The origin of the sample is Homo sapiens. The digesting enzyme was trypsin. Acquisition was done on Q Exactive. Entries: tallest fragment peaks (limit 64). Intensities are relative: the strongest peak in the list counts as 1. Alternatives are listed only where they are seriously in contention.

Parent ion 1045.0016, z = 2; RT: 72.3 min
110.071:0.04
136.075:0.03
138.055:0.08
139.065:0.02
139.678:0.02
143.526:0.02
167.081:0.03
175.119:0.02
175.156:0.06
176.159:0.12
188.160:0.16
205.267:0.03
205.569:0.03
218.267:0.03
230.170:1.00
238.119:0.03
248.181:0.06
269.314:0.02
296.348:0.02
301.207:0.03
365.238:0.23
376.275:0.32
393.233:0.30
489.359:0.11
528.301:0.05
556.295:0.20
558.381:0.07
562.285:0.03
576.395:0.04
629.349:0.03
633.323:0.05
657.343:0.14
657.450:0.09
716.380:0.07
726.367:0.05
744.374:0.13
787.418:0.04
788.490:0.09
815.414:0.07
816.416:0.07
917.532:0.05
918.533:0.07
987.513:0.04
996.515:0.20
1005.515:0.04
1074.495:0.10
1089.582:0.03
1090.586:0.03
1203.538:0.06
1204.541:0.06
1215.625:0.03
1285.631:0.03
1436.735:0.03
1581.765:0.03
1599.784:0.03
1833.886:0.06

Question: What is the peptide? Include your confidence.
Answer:
  (tmt)-YYTSASGDEMVS(ph)LK(tmt), 99%

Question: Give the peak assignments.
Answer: tag ion 230.170 | y1 376.275 | b1 393.233 | a1 365.238 | b2 556.295 | b3 657.343 | b4 744.374 | y2 489.359 | b8 1074.495 | y4-H3PO4 657.450 | y5-H3PO4 788.490 | y3-H3PO4 558.381 | b5 13C 816.416 | b5 815.414 | a4 716.380 | b9 13C 1204.541 | b9 1203.538 | y6-H3PO4 917.532 | a2 528.301 | b4-H2O 726.367 | a5 787.418 | y8-H3PO4 13C 1090.586 | y8-H3PO4 1089.582 | a3 629.349 | Y immonium 136.075